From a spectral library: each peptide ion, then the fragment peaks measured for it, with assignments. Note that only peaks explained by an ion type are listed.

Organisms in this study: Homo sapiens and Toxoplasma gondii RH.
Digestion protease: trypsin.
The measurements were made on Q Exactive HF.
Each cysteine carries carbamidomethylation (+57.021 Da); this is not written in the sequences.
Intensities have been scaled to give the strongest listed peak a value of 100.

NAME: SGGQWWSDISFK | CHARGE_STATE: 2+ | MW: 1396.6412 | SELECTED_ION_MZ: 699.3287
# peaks
120.081 → 5 <imm. F>
159.092 → 4 <imm. W>
201.124 → 4 <IS internal>
294.182 → 5 <y2>
330.142 → 7 <b4>
381.214 → 21 <y3>
488.230 → 5 <a5>
494.300 → 16 <y4>
516.221 → 8 <b5>
589.792 → 5 <y9-H2O^2>
609.324 → 13 <y5>
696.359 → 57 <y6>
864.435 → 9 <y7-H2O>
882.439 → 100 <y7>
1068.521 → 83 <y8>
Chance of being right: 0.99

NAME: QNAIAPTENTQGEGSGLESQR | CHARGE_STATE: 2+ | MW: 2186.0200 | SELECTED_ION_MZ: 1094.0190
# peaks
243.110 → 1 <b2>
296.135 → 1 <b3-H2O>
297.119 → 2 <b3-NH3>
314.147 → 5 <b3>
390.210 → 1 <y3>
409.221 → 2 <b4-H2O>
410.206 → 2 <b4-NH3>
427.233 → 1 <b4>
480.255 → 2 <b5-H2O>
689.361 → 1 <y6>
833.415 → 10 <y8>
836.387 → 3 <y16-H2O^2>
845.390 → 5 <y16^2>
880.909 → 2 <y17^2>
962.466 → 3 <y9>
1002.459 → 2 <y10-NH3>
1019.479 → 15 <y10>
1085.017 → 9 <p-H2O^2>
1129.512 → 3 <y11-H2O>
1147.528 → 7 <y11>
1248.581 → 9 <y12>
1362.626 → 13 <y13>
1592.709 → 4 <y15>
1671.747 → 9 <y16-H2O>
1689.772 → 100 <y16>
1760.803 → 34 <y17>
Chance of being right: 0.99